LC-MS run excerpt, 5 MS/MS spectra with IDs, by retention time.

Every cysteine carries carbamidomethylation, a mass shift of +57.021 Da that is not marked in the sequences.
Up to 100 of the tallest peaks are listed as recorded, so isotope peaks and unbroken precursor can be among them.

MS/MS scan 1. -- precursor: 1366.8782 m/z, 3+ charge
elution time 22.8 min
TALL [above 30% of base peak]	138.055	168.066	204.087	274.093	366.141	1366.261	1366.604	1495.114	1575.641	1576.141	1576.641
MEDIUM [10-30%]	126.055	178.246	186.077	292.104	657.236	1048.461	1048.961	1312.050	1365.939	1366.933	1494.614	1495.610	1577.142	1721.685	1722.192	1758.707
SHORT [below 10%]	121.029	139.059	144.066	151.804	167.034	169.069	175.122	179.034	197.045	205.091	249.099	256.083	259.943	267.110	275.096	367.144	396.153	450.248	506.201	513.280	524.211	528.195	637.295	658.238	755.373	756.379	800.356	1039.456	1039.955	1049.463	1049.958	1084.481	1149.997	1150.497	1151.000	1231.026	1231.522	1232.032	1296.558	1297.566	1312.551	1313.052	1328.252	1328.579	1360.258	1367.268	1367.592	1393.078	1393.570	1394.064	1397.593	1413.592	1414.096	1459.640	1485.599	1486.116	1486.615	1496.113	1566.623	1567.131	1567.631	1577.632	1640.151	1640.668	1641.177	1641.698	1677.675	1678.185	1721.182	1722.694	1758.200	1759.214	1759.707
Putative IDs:
1) EHEGAIYPDN[+2204.7724]TTDFQR with an M+1 precursor [fairly high, 90%]
Modified residues: an N-glycan of composition HexNAc4Hex5NeuAc2 on N10
Molecular formula: C165H253N29O91
Monoisotopic mass: 4096.6061 Da
Matched intensity: 47%
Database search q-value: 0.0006
Residues whose order the peaks leave open: E1-H2, G4-A5, P8-D13, F14-Q15
Explained peaks:
* 138.055 = HexNAc fragment oxonium
* 139.059 = HexNAc fragment oxonium iso1
* 144.066 = HexNAc fragment oxonium
* 168.066 = HexNAc-2H2O oxonium
* 169.069 = HexNAc-2H2O oxonium iso1
* 175.122 = y1
* 186.077 = HexNAc-H2O oxonium
* 204.087 = HexNAc oxonium
* 205.091 = HexNAc oxonium iso1
* 249.099 = b2-H2O
* 267.110 = b2
* 274.093 = NeuAc-H2O oxonium
* 275.096 = NeuAc-H2O oxonium iso1
* 292.104 = NeuAc oxonium
* 366.141 = HexHexNAc oxonium
* 367.144 = HexHexNAc oxonium iso1
* 396.153 = b3
* 450.248 = y3
* 506.201 = b5-H2O
* 524.211 = b5
* 528.195 = Hex2HexNAc oxonium
* 637.295 = b6
* 657.236 = HexHexNAcNeuAc oxonium
* 658.238 = HexHexNAcNeuAc oxonium iso1
* 800.356 = b7
* 1048.461 = Y1^2
* 1048.961 = Y1^2 iso1
* 1049.463 = Y1^2 iso2
* 1049.958 = Y1^2 iso3
* 1149.997 = Y2^2
* 1150.497 = Y2^2 iso1
* 1151.000 = Y2^2 iso2
* 1231.026 = Y3^2
* 1231.522 = Y3^2 iso1
* 1232.032 = Y3^2 iso2
* 1312.050 = Y4^2
* 1312.551 = Y4^2 iso1
* 1313.052 = Y4^2 iso2
* 1393.078 = Y5^2
* 1393.570 = Y5^2 iso1
* 1394.064 = Y5^2 iso2

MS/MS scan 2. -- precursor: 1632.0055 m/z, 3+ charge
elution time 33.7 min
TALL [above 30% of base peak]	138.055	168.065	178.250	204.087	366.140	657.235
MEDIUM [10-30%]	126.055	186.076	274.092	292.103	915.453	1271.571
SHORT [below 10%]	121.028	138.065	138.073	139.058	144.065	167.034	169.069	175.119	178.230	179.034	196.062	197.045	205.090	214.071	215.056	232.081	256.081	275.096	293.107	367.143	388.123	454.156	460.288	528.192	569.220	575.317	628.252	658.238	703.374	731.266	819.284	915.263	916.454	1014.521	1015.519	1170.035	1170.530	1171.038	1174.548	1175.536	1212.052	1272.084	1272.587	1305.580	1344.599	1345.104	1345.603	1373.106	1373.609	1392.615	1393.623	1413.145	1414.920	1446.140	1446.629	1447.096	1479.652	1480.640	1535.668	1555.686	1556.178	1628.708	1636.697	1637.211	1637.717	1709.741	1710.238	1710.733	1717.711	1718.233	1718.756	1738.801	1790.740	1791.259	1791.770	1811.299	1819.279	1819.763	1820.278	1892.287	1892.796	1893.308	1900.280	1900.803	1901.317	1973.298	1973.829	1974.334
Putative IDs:
1) GLTFQQN[+2553.9097]ASSMCVPDQDTAIR with an M+1 precursor [fairly high, 90%]
Modified residues: an N-glycan of composition HexNAc5Hex5Fuc1NeuAc2 on N7
Molecular formula: C194H314N36O105S2
Monoisotopic mass: 4891.9779 Da
Matched intensity: 74%
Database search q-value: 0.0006
Residues whose order the peaks leave open: G1-A8, P14-D15, T18-I20
Explained peaks:
* 138.055 = HexNAc fragment oxonium
* 139.058 = HexNAc fragment oxonium iso1
* 144.065 = HexNAc fragment oxonium
* 168.065 = HexNAc-2H2O oxonium
* 169.069 = HexNAc-2H2O oxonium iso1
* 175.119 = y1
* 186.076 = HexNAc-H2O oxonium
* 204.087 = HexNAc oxonium
* 205.090 = HexNAc oxonium iso1
* 274.092 = NeuAc-H2O oxonium
* 275.096 = NeuAc-H2O oxonium iso1
* 292.103 = NeuAc oxonium
* 293.107 = NeuAc oxonium iso1
* 366.140 = HexHexNAc oxonium
* 367.143 = HexHexNAc oxonium iso1
* 460.288 = y4
* 528.192 = Hex2HexNAc oxonium
* 575.317 = y5
* 628.252 = int(PDQDTA)
* 657.235 = HexHexNAcNeuAc oxonium
* 658.238 = HexHexNAcNeuAc oxonium iso1
* 703.374 = y6
* 915.453 = y8
* 916.454 = y8 iso1
* 1014.521 = y9
* 1015.519 = y9 iso1
* 1170.035 = Y0^2
* 1170.530 = Y0^2 iso1
* 1171.038 = Y0^2 iso2
* 1174.548 = y10
* 1271.571 = Y1^2
* 1305.580 = y11
* 1344.599 = Y1+Fuc^2
* 1345.104 = Y1+Fuc^2 iso1
* 1345.603 = Y1+Fuc^2 iso2
* 1373.106 = Y2^2
* 1373.609 = Y2^2 iso1
* 1392.615 = y12
* 1393.623 = y12 iso1
* 1446.140 = Y2+Fuc^2
* 1446.629 = Y2+Fuc^2 iso1
* 1479.652 = y13
* 1636.697 = b15

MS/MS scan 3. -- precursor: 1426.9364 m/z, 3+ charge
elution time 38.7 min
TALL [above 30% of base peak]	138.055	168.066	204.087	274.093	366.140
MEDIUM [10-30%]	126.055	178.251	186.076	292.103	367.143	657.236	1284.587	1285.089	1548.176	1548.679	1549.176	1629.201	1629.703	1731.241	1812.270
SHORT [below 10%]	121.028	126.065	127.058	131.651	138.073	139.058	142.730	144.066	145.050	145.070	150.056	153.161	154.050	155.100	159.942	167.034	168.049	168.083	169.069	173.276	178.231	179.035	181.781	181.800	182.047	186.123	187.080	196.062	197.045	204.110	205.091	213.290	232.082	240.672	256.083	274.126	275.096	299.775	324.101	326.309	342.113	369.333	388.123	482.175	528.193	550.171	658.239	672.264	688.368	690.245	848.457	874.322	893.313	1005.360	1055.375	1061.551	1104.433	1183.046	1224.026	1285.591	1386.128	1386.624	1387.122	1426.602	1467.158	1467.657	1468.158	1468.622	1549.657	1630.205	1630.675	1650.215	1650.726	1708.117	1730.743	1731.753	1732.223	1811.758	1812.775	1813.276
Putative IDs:
1) STGKPTLYN[+1913.6770]VSLVMSDTAGTCY [fairly high, 90%]
Modified residues: an N-glycan of composition HexNAc4Hex5NeuAc1 on N9
Molecular formula: C174H280N30O89S2
Monoisotopic mass: 4277.7748 Da
Matched intensity: 77%
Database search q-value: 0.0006
Residues whose order the peaks leave open: S1-Y8, N9-V10, S11-L12, S15-D16, T17-T20, C21-Y22
Explained peaks:
* 138.055 = HexNAc fragment oxonium
* 139.058 = HexNAc fragment oxonium iso1
* 144.066 = HexNAc fragment oxonium
* 145.070 = HexNAc fragment oxonium iso1
* 168.066 = HexNAc-2H2O oxonium
* 169.069 = HexNAc-2H2O oxonium iso1
* 186.076 = HexNAc-H2O oxonium
* 186.123 = int(GK)
* 187.080 = HexNAc-H2O oxonium iso1
* 204.087 = HexNAc oxonium
* 205.091 = HexNAc oxonium iso1
* 274.093 = NeuAc-H2O oxonium
* 275.096 = NeuAc-H2O oxonium iso1
* 292.103 = NeuAc oxonium
* 324.101 = y2-H2O
* 342.113 = y2
* 366.140 = HexHexNAc oxonium
* 367.143 = HexHexNAc oxonium iso1
* 482.175 = y4-H2O
* 528.193 = Hex2HexNAc oxonium
* 657.236 = HexHexNAcNeuAc oxonium
* 658.239 = HexHexNAcNeuAc oxonium iso1
* 672.264 = y6
* 688.368 = int(PTLYNV)
* 848.457 = b8
* 874.322 = y8
* 1005.360 = y9
* 1061.551 = b10
* 1104.433 = y10
* 1183.046 = Y0^2
* 1284.587 = Y1^2
* 1285.089 = Y1^2 iso1
* 1285.591 = Y1^2 iso2
* 1386.128 = Y2^2
* 1386.624 = Y2^2 iso1
* 1387.122 = Y2^2 iso2
* 1467.158 = Y3^2
* 1467.657 = Y3^2 iso1
* 1468.158 = Y3^2 iso2
* 1548.176 = Y4^2
* 1548.679 = Y4^2 iso1
* 1549.176 = Y4^2 iso2
* 1629.201 = Y5^2
* 1629.703 = Y5^2 iso1
* 1630.205 = Y5^2 iso2

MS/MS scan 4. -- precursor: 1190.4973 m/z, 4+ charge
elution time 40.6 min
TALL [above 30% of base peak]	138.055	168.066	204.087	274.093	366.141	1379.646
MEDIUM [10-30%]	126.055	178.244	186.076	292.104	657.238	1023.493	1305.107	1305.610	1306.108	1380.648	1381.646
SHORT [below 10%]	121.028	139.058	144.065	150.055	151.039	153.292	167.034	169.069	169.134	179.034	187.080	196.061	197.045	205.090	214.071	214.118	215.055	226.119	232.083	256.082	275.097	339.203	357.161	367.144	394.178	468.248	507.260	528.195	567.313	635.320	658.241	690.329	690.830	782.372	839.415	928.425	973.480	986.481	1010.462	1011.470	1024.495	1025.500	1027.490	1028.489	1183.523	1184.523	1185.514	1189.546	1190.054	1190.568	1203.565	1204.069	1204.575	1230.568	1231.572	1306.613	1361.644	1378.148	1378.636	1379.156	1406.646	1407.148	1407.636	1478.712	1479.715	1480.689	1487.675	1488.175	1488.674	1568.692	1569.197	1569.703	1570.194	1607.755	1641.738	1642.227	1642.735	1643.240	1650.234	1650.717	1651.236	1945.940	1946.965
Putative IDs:
1) N[+2350.8304]VSCPQLEVPVCPSGFQLSCK with an M+2 precursor [fairly high, 90%]
Modified residues: an N-glycan of composition HexNAc4Hex5Fuc1NeuAc2 on N1
Molecular formula: C192H310N34O98S3
Monoisotopic mass: 4755.9481 Da
Matched intensity: 85%
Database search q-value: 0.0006
Residues whose order the peaks leave open: N1-V2, S3-C4, P5-L7, P10-V11, G15-F16, S19-K21
Explained peaks:
* 138.055 = HexNAc fragment oxonium
* 139.058 = HexNAc fragment oxonium iso1
* 144.065 = HexNAc fragment oxonium
* 168.066 = HexNAc-2H2O oxonium
* 169.069 = HexNAc-2H2O oxonium iso1
* 186.076 = HexNAc-H2O oxonium
* 187.080 = HexNAc-H2O oxonium iso1
* 204.087 = HexNAc oxonium
* 205.090 = HexNAc oxonium iso1
* 214.118 = b2
* 226.119 = int(PQ)
* 274.093 = NeuAc-H2O oxonium
* 275.097 = NeuAc-H2O oxonium iso1
* 292.104 = NeuAc oxonium
* 339.203 = int(PQL)
* 357.161 = int(PVC)
* 366.141 = HexHexNAc oxonium
* 367.144 = HexHexNAc oxonium iso1
* 394.178 = y3
* 468.248 = int(PQLE)
* 507.260 = y4
* 528.195 = Hex2HexNAc oxonium
* 567.313 = int(PQLEV)
* 635.320 = y5
* 657.238 = HexHexNAcNeuAc oxonium
* 658.241 = HexHexNAcNeuAc oxonium iso1
* 690.329 = y12^2
* 690.830 = y12^2 iso1
* 839.415 = y7
* 928.425 = b8
* 973.480 = y17^2
* 1010.462 = b9-NH3
* 1011.470 = b9-NH3 iso1
* 1023.493 = y9
* 1024.495 = y9 iso1
* 1025.500 = y9 iso2
* 1027.490 = b9
* 1028.489 = b9 iso1
* 1183.523 = y10
* 1184.523 = y10 iso1
* 1203.565 = Y0^2
* 1204.069 = Y0^2 iso1
* 1204.575 = Y0^2 iso2
* 1305.107 = Y1^2
* 1305.610 = Y1^2 iso1
* 1306.108 = Y1^2 iso2
* 1306.613 = Y1^2 iso3
* 1361.644 = y12-H2O
* 1378.148 = Y1+Fuc^2
* 1379.646 = y12
* 1380.648 = y12 iso1
* 1381.646 = y12 iso2
* 1406.646 = Y2^2
* 1407.148 = Y2^2 iso1
* 1478.712 = y13
* 1479.715 = y13 iso1
* 1480.689 = b13
* 1487.675 = Y3^2
* 1488.175 = Y3^2 iso1
* 1488.674 = Y3^2 iso2
* 1568.692 = Y4^2
* 1569.197 = Y4^2 iso1
* 1569.703 = Y4^2 iso2
* 1570.194 = Y4^2 iso3
* 1607.755 = y14
* 1945.940 = y17

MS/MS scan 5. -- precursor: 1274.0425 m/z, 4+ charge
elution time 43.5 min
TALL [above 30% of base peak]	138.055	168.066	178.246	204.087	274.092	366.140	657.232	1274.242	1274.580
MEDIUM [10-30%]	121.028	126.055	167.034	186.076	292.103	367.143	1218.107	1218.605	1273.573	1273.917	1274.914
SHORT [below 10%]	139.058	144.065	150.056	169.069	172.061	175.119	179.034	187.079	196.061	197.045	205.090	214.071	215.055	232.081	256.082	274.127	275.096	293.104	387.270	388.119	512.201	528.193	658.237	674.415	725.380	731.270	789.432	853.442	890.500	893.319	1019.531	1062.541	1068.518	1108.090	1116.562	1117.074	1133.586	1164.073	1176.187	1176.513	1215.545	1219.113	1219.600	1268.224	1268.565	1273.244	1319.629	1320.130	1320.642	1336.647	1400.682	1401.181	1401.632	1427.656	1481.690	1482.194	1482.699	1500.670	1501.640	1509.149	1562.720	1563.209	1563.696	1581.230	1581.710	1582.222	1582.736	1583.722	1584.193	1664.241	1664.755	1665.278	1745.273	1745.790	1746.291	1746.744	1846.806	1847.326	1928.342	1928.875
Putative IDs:
1) LDAPTNLQFVNETDSTVLVR, glycosylated (about 2861 Da of glycan, composition uncertain) [fairly high, 90%]
Explained peaks:
* 138.055 = HexNAc fragment oxonium
* 139.058 = HexNAc fragment oxonium iso1
* 144.065 = HexNAc fragment oxonium
* 168.066 = HexNAc-2H2O oxonium
* 169.069 = HexNAc-2H2O oxonium iso1
* 175.119 = y1
* 186.076 = HexNAc-H2O oxonium
* 187.079 = HexNAc-H2O oxonium iso1
* 204.087 = HexNAc oxonium
* 205.090 = HexNAc oxonium iso1
* 274.092 = NeuAc-H2O oxonium
* 275.096 = NeuAc-H2O oxonium iso1
* 292.103 = NeuAc oxonium
* 293.104 = NeuAc oxonium iso1
* 366.140 = HexHexNAc oxonium
* 367.143 = HexHexNAc oxonium iso1
* 387.270 = y3
* 528.193 = Hex2HexNAc oxonium
* 657.232 = HexHexNAcNeuAc oxonium
* 658.237 = HexHexNAcNeuAc oxonium iso1
* 674.415 = y6
* 725.380 = b7
* 789.432 = y7
* 853.442 = b8
* 890.500 = y8
* 1019.531 = y9
* 1116.562 = y10-NH3
* 1133.586 = y10
* 1218.107 = Y1^2
* 1218.605 = Y1^2 iso1
* 1219.113 = Y1^2 iso2
* 1400.682 = Y3^2
* 1401.181 = Y3^2 iso1
* 1481.690 = Y4^2
* 1482.194 = Y4^2 iso1
* 1482.699 = Y4^2 iso2
* 1562.720 = Y5^2
* 1563.209 = Y5^2 iso1

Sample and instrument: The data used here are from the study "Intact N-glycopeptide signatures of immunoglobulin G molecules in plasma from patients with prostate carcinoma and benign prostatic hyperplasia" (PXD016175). The analysed material came from Homo sapiens. Sample details: material: blood plasma, purified IgG; clinical group: prostate carcinoma; extract: HILIC N-glycopeptide enrichment. The protease here was trypsin. Note that the data were acquired on Orbitrap Fusion Lumos with HCD fragmentation.